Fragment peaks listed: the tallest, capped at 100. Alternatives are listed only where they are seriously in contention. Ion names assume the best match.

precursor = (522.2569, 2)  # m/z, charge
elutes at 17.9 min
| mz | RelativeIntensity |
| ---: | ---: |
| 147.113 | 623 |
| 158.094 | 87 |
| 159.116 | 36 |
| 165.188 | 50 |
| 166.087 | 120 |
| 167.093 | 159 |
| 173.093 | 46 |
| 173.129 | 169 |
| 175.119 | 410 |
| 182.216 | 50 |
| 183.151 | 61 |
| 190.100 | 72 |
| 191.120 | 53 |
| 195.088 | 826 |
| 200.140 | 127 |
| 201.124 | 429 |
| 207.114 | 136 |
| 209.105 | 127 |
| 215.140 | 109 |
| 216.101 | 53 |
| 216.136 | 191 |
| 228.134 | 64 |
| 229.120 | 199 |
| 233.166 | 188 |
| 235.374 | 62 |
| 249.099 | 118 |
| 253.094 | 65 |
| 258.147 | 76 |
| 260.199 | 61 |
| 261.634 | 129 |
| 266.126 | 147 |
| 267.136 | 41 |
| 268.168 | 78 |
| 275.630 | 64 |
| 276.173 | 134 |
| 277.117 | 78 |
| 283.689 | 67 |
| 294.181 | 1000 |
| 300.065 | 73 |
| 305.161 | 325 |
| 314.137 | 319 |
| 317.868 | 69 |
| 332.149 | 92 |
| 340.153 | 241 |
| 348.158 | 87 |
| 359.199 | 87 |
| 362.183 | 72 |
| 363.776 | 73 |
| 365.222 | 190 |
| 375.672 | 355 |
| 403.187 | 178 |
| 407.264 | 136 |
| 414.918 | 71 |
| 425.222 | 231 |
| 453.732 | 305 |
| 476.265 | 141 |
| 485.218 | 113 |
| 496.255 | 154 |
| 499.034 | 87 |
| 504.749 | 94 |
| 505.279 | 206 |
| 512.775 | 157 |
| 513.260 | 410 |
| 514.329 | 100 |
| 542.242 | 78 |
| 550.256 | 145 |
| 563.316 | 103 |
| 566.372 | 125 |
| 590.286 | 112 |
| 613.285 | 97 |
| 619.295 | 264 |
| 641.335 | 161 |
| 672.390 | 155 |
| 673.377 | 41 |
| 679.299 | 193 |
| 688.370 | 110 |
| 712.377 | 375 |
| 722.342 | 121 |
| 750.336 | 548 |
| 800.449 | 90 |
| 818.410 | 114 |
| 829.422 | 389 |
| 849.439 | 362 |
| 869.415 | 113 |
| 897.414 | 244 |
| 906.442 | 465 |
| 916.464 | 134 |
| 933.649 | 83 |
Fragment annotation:
* 147.11 = y1+
* 167.09 = a2+
* 195.09 = b2+
* 209.11 = int HA
* 266.13 = int GHA
* 275.63 = b5++
* 276.17 = y2-H2O+
* 294.18 = y2+
* 314.14 = b3-H2O+
* 332.15 = b3+
* 340.15 = b6++
* 348.16 = int AFE
* 365.22 = y3+
* 375.67 = b7++
* 403.19 = b4+
* 425.22 = y7++
* 453.73 = y8++
* 485.22 = int HAFE
* 513.26 = precursor-H2O++
* 550.26 = b5+
* 641.34 = y5+
* 679.30 = b6+
* 712.38 = y6+
* 722.34 = a7+
* 750.34 = b7+
* 849.44 = y7+
* 869.42 = a8+
* 897.41 = b8+
* 906.44 = y8+
Putative peptide: HGHAFEAFK
Conf.: 99%
PTMs: none
Molecular formula: C49H66N14O12
Calculated mass: 1042.4985 Da
Precursor error: +0.8 ppm
Backbone bonds with an ion: 8 of 8
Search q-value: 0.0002
Measured neutral mass: 1042.499 Da

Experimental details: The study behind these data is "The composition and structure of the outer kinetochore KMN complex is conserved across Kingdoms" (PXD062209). The sample was taken from Arabidopsis thaliana. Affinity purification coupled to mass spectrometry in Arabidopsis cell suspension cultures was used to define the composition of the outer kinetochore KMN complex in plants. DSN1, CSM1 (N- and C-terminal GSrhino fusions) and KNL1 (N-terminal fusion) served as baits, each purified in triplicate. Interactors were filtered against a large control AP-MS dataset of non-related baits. Arabidopsis cell cultures expressing GSrhino-tagged baits; GSrhino affinity pull-down, on-bead tryptic digestion; LC-MS/MS on Q Exactive; NSAF-based filtering against a control AP-MS dataset. The sample: material: cell suspension culture; extract: GSrhino affinity purification, on-bead digest. The proteins underwent trypsin digestion. Data acquired on Q Exactive.